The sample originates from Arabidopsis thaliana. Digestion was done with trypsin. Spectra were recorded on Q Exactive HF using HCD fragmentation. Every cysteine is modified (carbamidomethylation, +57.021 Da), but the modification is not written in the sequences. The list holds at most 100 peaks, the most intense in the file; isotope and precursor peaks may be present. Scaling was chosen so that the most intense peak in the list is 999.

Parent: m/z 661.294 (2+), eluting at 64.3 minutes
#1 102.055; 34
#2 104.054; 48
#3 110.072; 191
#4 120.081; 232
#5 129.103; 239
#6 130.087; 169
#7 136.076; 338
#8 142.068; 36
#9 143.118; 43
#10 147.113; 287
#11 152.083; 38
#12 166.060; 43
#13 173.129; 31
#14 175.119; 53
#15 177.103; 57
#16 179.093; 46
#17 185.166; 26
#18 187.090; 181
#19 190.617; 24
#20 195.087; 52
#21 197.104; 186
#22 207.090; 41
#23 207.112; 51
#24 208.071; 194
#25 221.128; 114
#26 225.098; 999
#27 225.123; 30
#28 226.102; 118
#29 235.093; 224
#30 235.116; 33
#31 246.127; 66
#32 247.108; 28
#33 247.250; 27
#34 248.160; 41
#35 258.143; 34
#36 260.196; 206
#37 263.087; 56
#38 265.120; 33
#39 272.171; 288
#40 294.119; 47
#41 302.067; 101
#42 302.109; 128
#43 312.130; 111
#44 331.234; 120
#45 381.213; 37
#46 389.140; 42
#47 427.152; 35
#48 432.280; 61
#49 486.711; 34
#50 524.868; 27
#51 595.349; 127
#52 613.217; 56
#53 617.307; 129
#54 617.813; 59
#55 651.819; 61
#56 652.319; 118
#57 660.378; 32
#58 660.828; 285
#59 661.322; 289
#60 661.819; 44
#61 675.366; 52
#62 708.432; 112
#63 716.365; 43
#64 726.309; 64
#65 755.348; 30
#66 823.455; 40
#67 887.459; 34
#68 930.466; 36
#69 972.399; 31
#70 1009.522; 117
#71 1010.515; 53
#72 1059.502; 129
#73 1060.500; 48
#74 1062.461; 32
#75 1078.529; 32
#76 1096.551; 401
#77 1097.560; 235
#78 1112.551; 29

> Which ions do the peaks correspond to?
- Y immonium, 136.076
- y1, 147.113
- y1-H2O, 129.103
- a2, 235.093
- y1-NH3, 130.087
- y9, 1059.502
- b2, 263.087
- M immonium, 104.054
- y9 13C, 1060.500
- y6, 716.365
- y3, 381.213
- y8, 930.466
- E immonium, 102.055

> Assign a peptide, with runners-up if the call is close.
* MMEDVTAYYAK	0.98

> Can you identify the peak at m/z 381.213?
m/z 381.213 is assigned as y3, that is, the last 3 residues (YAK), charge 1+.

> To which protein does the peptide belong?
Flavin-containing monooxygenase FMO GS-OX5 (FMOGS-OX5, A8MRX0), residues 360 to 370.

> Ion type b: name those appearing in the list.
b2.

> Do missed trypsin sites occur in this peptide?
No.